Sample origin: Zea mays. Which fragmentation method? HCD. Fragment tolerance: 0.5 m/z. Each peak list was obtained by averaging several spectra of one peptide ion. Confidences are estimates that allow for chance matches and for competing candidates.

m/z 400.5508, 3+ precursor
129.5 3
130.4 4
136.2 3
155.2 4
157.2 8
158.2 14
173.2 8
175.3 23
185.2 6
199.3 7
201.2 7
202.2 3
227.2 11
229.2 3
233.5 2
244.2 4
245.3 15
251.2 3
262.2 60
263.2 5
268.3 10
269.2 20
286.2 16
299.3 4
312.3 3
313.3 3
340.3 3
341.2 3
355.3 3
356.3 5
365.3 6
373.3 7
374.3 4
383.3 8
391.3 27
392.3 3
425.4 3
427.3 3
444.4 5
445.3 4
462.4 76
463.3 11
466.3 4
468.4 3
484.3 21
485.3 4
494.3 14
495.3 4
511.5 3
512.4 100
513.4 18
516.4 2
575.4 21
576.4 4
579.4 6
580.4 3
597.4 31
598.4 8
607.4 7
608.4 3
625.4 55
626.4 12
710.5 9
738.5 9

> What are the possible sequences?
#1 ERPELLAESR - near certain, 99%

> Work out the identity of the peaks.
175.3 -> y1, 262.2 -> y2, 391.3 -> y3, 462.4 -> y4, 575.4 -> y5, 286.2 -> b2, 383.3 -> b3, 512.4 -> b4, 625.4 -> b5, 738.5 -> b6, 157.2 -> y1-H2O, 158.2 -> y1-NH3, 244.2 -> y2-H2O, 245.3 -> y2-NH3, 373.3 -> y3-H2O, 444.4 -> y4-H2O, 268.3 -> b2-H2O, 269.2 -> b2-NH3, 365.3 -> b3-H2O, 494.3 -> b4-H2O, 607.4 -> b5-H2O, 355.3 -> a3, 484.3 -> a4, 392.3 -> y3 isotope, 463.3 -> y4 isotope, 576.4 -> y5 isotope, 626.4 -> b5 isotope

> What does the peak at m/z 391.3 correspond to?
The ion observed at m/z 391.3 is y3. It represents the last 3 residues (ESR), charge 1+.

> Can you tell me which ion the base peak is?
That peak, m/z 512.4, is b4: the first 4 residues (ERPE), charge 1+.

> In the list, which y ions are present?
y1, y2, y3, y4 and y5.

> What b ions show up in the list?
b2, b3, b4, b5 and b6.